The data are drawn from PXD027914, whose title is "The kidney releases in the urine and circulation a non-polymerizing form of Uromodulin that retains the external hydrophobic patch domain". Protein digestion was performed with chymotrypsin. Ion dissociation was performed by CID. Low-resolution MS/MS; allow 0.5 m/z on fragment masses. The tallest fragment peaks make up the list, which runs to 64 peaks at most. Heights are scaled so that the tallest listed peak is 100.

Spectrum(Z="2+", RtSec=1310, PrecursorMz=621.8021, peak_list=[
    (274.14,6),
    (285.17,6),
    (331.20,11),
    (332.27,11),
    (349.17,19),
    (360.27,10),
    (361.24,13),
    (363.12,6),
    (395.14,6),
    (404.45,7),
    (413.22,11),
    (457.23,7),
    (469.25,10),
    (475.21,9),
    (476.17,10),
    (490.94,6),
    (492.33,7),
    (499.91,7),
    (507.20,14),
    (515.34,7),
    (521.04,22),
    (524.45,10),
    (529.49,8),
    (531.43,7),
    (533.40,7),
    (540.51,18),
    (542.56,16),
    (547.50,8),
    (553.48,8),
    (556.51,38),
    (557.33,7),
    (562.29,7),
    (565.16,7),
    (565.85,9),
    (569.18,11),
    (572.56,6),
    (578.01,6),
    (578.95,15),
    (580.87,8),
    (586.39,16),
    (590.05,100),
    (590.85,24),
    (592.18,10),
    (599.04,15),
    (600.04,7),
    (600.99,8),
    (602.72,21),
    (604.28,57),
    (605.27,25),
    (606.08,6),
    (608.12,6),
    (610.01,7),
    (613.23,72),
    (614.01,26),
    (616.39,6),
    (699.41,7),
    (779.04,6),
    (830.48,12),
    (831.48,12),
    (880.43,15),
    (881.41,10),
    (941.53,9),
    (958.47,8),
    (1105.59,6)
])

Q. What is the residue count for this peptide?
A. The peptide is 10 residues long.

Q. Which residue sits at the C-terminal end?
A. Leucine or isoleucine (L/I)

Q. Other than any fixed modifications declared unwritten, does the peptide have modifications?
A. Yes, it carries oxidation on M2 and carbamidomethylation on C8.

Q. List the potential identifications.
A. HM(ox)QPKEIC(cam)AL
Conf.: 99%
Alternative assignments: none

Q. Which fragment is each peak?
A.
- 285.17: b2+
- 363.12: y3+
- 395.14: b3-H2O+
- 413.22: b3+
- 476.17: y4+
- 492.33: b4-H2O+
- 553.48: y9++
- 556.51: b9++
- 613.23: precursor-H2O++
- 830.48: y7+
- 880.43: b7+
- 881.41: b7+ M+1
- 941.53: y8-NH3+
- 958.47: y8+
- 1105.59: y9+